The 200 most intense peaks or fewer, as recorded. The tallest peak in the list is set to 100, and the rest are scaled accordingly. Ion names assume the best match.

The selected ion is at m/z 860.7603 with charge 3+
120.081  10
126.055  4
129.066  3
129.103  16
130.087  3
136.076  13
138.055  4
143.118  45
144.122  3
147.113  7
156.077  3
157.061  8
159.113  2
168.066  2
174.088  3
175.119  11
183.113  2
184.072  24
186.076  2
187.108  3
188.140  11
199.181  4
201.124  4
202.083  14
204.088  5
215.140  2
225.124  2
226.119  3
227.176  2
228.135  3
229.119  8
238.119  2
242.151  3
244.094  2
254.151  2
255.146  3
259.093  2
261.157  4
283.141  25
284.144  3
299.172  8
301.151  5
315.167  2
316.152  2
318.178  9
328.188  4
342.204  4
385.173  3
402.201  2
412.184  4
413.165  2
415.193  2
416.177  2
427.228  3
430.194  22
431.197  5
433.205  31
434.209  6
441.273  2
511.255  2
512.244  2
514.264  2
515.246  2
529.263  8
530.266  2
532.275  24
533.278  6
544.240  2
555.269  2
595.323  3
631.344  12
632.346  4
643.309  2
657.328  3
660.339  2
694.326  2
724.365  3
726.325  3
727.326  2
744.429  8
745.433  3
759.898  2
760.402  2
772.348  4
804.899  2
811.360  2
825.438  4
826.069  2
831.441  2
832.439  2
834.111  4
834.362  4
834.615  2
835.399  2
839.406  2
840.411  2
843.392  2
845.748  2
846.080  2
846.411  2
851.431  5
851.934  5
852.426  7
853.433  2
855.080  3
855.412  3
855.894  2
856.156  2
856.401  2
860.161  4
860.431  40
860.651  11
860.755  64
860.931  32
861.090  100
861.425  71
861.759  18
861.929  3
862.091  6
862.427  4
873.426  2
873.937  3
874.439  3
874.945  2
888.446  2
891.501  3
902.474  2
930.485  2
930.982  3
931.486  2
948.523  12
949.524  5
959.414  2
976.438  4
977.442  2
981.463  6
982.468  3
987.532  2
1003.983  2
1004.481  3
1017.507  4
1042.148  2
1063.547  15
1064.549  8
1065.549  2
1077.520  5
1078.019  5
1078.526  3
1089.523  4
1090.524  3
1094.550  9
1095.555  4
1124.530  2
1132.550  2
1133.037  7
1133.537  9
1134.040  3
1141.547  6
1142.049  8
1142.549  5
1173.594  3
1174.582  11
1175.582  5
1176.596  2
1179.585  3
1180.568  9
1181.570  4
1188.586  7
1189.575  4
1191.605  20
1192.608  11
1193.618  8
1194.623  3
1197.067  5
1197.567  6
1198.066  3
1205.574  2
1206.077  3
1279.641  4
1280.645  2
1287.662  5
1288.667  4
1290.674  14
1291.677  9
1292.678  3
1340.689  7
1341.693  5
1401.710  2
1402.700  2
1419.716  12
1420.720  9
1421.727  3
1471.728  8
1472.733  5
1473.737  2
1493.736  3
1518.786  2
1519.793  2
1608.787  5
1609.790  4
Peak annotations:
175.119 y1
595.323 y4
724.365 y5
852.426 y6
981.463 y7
1094.550 y8
1340.689 y10
1471.728 y11
1608.787 y12
804.899 y12 2+
873.426 y13 2+
1003.983 y15 2+
1077.520 y16 2+
1141.547 y17 2+
1205.574 y18 2+
299.172 b2
427.228 b3
555.269 b8 2+
694.326 b10 2+
1132.550 y17-H2O 2+
1133.037 y17-NH3 2+
1197.067 y18-NH3 2+
856.401 b13-NH3 2+
143.118 a1
855.080 precursor-NH3 3+
860.755 precursor 3+
342.204 internal VLE
416.177 internal HMF
515.246 internal HMFV
120.081 immonium F
136.076 immonium Y
144.122 a1 isotope
853.433 y6 isotope
855.412 precursor-NH3 3+ isotope
861.090 precursor 3+ isotope
861.425 precursor 3+ 2nd isotope
861.759 precursor 3+ 3rd isotope
982.468 y7 isotope
1004.481 y15 2+ isotope
1078.019 y16 2+ isotope
1078.526 y16 2+ 2nd isotope
1095.555 y8 isotope
1133.537 y17-NH3 2+ isotope
1134.040 y17-NH3 2+ 2nd isotope
1142.049 y17 2+ isotope
1142.549 y17 2+ 2nd isotope
1197.567 y18-NH3 2+ isotope
1198.066 y18-NH3 2+ 2nd isotope
1206.077 y18 2+ isotope
1341.693 y10 isotope
1472.733 y11 isotope
1473.737 y11 2nd isotope
1609.790 y12 isotope
Best match: [Carbamidomethyl]-LQQFFNHHMFVLEQEEYKR [leaning]
Neutral mass: 2579.259 Da

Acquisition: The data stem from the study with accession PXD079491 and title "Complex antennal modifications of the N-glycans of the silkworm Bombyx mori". The sample material stems from Bombyx mori. Sample conditions: extract: HILIC glycopeptide enrichment, trypsin in-solution digest. Proteins were digested with trypsin. Instrument and fragmentation method: Q Exactive HF, HCD.